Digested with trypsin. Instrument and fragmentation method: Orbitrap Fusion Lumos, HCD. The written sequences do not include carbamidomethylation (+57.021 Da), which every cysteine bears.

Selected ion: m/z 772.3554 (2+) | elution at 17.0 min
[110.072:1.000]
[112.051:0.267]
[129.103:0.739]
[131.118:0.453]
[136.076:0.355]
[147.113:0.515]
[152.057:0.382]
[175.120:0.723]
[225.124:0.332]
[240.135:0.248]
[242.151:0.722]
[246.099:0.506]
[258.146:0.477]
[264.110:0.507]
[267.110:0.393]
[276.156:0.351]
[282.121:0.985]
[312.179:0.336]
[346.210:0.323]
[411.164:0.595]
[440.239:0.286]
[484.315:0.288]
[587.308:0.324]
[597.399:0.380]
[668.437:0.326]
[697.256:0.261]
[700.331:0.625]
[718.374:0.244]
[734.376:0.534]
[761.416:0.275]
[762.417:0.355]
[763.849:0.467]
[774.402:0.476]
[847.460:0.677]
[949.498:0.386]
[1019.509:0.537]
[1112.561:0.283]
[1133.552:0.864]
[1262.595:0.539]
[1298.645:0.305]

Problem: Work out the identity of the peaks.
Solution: [(110.072, "immonium H"), (175.120, "y1+"), (264.110, "b3-H2O+"), (267.110, "HE internal"), (282.121, "b3+"), (312.179, "y2+"), (411.164, "b4+"), (440.239, "y3+"), (587.308, "y4+"), (697.256, "b7+"), (700.331, "y11++"), (734.376, "y5+"), (763.849, "p-NH3++"), (847.460, "y6+"), (1019.509, "y8+"), (1133.552, "y9+"), (1262.595, "y10+")]

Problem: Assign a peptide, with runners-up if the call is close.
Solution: {"GSHENGDIFFQHR": "high, 99%"}

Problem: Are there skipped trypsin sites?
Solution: No missed cleavages.

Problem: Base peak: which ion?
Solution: m/z: 110.072 | Ion: immonium H | Description: the immonium ion of histidine